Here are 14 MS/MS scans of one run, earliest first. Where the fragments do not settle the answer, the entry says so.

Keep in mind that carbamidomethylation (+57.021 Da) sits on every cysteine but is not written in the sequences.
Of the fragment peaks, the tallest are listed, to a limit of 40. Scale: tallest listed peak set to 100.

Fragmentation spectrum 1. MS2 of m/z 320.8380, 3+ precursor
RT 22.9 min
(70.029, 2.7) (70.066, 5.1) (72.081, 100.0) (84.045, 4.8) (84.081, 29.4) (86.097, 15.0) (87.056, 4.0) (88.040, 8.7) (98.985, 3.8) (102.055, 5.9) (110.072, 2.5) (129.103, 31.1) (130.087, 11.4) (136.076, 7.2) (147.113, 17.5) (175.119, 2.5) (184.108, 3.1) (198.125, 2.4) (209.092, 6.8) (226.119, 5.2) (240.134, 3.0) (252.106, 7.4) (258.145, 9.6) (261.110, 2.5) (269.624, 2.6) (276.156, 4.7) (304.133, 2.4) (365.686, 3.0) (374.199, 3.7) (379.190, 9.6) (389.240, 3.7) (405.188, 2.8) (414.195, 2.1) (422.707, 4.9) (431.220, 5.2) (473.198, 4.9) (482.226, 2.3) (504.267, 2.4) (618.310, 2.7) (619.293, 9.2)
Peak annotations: y1-H2O at 129.103, imm. K-NH3 at 84.081, y1 at 147.113, imm. L/I at 86.097, y1-NH3 at 130.087, y2-H2O at 258.145, imm. D at 88.040, imm. E at 102.055, imm. E-H2O at 84.045, y2 at 276.156, imm. N at 87.056, y3 at 389.240
Sequence: TNQDLLEK
Reliability: leaning
Measured neutral mass: 959.492 Da

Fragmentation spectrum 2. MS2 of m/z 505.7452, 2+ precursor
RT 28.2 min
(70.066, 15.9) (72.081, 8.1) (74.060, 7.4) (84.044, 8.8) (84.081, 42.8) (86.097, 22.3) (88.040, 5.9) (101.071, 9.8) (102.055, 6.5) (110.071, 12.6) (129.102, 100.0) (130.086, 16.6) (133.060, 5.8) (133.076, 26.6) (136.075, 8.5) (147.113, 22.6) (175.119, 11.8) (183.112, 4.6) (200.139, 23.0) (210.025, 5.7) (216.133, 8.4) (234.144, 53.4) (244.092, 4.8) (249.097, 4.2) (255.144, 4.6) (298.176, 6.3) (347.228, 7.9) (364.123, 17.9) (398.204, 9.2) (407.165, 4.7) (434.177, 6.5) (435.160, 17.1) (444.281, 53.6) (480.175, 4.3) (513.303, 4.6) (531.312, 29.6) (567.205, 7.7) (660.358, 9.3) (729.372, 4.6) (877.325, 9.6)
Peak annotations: nothing assigned
Sequence: unassigned
Measured neutral mass: 1009.476 Da

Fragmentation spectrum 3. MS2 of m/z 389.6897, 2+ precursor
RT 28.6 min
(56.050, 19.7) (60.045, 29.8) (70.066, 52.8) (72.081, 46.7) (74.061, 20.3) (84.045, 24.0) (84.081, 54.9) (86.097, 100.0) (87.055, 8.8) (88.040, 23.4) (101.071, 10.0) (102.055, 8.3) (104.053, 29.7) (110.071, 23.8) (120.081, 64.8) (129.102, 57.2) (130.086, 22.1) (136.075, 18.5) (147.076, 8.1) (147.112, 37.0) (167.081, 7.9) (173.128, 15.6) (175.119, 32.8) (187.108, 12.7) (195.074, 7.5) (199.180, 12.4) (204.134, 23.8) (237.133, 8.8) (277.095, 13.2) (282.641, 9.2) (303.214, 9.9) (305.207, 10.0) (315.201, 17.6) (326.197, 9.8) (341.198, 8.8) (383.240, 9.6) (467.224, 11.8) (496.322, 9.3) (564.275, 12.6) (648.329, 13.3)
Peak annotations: nothing assigned
Sequence: unknown
Measured neutral mass: 777.365 Da

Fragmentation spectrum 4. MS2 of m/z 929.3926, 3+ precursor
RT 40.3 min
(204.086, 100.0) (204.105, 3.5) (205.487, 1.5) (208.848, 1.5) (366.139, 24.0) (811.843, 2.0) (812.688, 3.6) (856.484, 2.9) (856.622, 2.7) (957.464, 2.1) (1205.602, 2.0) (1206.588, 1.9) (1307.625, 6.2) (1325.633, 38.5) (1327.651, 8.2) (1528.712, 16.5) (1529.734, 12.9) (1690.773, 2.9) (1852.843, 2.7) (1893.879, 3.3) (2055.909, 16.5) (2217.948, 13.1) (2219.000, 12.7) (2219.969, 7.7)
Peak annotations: nothing assigned
Sequence: unassigned
Measured neutral mass: 2785.156 Da

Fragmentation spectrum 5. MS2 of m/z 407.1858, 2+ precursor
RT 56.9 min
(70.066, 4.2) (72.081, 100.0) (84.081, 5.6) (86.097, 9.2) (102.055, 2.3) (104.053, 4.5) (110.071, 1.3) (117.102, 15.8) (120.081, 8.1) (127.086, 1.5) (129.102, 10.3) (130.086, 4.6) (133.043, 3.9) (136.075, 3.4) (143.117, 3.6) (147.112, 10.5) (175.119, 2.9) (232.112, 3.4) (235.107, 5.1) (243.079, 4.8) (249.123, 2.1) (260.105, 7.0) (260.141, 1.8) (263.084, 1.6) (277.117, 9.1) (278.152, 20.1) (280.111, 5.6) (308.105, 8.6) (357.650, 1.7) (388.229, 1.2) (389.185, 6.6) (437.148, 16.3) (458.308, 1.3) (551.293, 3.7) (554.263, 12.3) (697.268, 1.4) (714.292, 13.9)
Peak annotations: nothing assigned
Sequence: unidentified
Measured neutral mass: 812.357 Da

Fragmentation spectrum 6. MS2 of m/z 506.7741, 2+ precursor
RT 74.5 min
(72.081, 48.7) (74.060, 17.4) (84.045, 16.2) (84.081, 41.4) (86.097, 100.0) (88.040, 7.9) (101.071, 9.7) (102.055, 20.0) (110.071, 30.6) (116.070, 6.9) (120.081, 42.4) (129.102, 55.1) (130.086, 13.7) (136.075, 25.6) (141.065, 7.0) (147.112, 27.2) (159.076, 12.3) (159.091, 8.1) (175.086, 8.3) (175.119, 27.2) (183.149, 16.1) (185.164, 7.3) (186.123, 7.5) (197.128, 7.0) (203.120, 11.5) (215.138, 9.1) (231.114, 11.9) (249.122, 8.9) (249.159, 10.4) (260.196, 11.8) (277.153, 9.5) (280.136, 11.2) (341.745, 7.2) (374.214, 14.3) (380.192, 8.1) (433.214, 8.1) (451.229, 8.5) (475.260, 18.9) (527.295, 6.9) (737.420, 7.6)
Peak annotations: nothing assigned
Sequence: not identified
Measured neutral mass: 1011.534 Da

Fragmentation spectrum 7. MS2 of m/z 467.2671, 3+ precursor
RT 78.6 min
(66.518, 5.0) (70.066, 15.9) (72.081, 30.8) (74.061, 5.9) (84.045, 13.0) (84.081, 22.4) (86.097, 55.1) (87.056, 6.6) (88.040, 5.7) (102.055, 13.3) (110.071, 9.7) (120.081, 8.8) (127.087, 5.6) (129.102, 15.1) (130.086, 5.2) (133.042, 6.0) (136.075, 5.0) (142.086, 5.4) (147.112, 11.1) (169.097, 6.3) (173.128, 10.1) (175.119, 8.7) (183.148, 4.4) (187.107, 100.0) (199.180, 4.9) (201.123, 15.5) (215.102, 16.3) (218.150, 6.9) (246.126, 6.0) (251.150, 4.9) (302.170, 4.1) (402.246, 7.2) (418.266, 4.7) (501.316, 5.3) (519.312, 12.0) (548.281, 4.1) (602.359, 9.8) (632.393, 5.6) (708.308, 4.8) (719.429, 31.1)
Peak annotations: nothing assigned
Sequence: unidentified
Measured neutral mass: 1398.779 Da

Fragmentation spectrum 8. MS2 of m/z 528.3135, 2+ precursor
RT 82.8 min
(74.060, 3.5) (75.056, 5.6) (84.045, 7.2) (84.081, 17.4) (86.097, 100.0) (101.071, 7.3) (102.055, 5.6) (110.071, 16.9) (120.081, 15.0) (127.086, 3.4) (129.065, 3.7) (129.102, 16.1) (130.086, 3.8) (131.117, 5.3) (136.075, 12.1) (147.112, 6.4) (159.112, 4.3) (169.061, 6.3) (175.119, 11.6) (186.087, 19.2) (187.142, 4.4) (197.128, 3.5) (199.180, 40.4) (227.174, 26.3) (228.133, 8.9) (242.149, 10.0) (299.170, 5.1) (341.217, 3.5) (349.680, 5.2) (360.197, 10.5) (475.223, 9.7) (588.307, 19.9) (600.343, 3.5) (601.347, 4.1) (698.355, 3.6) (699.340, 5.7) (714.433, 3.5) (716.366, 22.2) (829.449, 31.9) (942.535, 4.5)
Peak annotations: imm. L/I at 86.097, a2 at 199.180, y7 at 829.449, b2 at 227.174, y6 at 716.366, y5 at 588.307, int QG at 186.087, y1 at 175.119, int IQ at 242.149, imm. Q at 101.071, imm. E-H2O at 84.045, y6-NH3 at 699.340, imm. E at 102.055, y6-H2O^2+ at 349.680, int IQG at 299.170, y8 at 942.535, y6-H2O at 698.355
Sequence: LLIQGNELR
Reliability: tentative
Measured neutral mass: 1054.612 Da

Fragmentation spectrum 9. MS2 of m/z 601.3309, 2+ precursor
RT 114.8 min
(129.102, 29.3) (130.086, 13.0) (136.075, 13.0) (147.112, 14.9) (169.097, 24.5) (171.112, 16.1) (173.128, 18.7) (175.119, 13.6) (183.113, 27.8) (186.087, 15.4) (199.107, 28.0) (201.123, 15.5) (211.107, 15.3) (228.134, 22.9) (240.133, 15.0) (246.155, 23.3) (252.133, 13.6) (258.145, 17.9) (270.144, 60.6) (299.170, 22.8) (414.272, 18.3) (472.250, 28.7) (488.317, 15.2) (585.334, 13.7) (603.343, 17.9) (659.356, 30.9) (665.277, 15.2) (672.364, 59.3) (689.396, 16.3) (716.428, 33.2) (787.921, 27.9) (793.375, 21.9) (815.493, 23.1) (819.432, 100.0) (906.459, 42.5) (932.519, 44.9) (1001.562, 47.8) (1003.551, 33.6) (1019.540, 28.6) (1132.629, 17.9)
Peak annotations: nothing assigned
Sequence: unassigned
Measured neutral mass: 1200.647 Da

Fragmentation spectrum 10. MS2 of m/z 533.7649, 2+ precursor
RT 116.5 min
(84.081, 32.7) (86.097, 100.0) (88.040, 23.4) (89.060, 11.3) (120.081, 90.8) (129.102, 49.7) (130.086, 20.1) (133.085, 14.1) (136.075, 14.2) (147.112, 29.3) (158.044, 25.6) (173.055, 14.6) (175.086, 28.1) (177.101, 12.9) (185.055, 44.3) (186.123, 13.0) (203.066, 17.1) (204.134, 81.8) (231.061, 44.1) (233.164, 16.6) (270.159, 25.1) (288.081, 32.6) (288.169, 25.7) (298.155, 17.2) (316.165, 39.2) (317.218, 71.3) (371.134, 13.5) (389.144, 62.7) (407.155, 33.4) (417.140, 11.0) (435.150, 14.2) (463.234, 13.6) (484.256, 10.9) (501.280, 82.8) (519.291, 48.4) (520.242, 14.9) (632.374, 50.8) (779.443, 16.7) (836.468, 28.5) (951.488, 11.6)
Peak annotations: nothing assigned
Sequence: not identified
Measured neutral mass: 1065.515 Da

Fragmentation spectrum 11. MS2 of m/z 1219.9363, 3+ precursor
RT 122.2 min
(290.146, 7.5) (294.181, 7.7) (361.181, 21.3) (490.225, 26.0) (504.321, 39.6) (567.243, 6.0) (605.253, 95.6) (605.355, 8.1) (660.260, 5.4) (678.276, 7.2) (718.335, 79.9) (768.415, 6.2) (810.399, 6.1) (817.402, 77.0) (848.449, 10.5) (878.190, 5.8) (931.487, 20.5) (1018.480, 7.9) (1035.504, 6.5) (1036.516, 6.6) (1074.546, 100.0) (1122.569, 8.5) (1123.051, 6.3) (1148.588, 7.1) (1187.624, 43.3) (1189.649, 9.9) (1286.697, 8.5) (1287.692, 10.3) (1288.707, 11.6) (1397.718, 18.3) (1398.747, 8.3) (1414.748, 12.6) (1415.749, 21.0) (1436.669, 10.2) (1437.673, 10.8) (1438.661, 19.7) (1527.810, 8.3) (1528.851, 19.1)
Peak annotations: nothing assigned
Sequence: unidentified
Measured neutral mass: 3656.787 Da

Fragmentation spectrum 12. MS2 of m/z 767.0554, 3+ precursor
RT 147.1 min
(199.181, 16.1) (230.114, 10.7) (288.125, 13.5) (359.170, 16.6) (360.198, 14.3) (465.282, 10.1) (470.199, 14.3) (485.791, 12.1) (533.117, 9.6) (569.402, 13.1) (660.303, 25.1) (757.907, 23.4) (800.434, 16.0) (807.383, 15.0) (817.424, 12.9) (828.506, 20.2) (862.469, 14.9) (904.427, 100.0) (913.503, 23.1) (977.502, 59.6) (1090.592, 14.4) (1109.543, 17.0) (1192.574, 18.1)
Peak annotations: nothing assigned
Sequence: no reliable match
Measured neutral mass: 2298.144 Da

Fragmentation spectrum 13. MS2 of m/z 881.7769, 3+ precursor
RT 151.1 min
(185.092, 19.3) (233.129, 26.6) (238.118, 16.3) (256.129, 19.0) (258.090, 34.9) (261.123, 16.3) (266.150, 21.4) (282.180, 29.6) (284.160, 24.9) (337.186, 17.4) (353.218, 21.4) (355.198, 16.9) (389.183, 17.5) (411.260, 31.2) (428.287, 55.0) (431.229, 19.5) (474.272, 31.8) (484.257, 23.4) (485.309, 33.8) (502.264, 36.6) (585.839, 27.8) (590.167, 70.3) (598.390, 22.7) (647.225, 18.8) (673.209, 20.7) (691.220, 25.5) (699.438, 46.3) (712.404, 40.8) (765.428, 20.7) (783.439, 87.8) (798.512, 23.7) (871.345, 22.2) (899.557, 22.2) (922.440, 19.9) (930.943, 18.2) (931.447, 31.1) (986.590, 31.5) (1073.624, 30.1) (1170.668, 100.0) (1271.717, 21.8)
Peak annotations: nothing assigned
Sequence: unidentified
Measured neutral mass: 2642.309 Da

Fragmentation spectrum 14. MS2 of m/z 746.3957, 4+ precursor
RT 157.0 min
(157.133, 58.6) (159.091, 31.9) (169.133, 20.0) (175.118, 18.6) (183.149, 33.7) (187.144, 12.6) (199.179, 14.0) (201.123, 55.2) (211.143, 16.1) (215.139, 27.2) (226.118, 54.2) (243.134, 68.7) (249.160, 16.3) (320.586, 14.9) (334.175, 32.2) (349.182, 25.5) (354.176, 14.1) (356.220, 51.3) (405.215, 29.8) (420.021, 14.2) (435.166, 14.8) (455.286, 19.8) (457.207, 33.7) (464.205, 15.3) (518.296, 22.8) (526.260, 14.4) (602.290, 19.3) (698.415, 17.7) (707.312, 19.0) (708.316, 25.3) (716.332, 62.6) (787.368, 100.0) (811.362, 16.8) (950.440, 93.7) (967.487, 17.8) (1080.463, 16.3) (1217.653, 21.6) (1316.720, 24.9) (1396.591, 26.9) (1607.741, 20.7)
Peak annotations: nothing assigned
Sequence: none found
Measured neutral mass: 2981.554 Da

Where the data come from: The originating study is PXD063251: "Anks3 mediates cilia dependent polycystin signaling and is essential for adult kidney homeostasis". The material is from Mus musculus. The study asks how Anks3 mediates cilia-dependent polycystin signaling in the kidney. Anks3 was immunoprecipitated from primary kidney cell cultures of an inducible Pkd1 conditional mouse line, with (Pkd1 knockout) or without (wild type) in vitro doxycycline induction, three mice each. The Anks3 interactors and phosphorylation changes were compared by label-free proteomics. Anti-Anks3 immunoprecipitation with Protein G magnetic beads; SDS-PAGE, 75 kDa band excised, in-gel reduction, alkylation and trypsin digestion; nanoACQUITY C18 nanoLC, Orbitrap HCD MS/MS, label-free quantitation, triplicate injections. Sample details: strain: Pkd1 flox/flox; Pax8rtTA; TetOCre; material: primary kidney cell culture; extract: anti-Anks3 immunoprecipitate, 75 kDa gel band. Digestion protease: trypsin. The peptides were measured on Q Exactive Plus.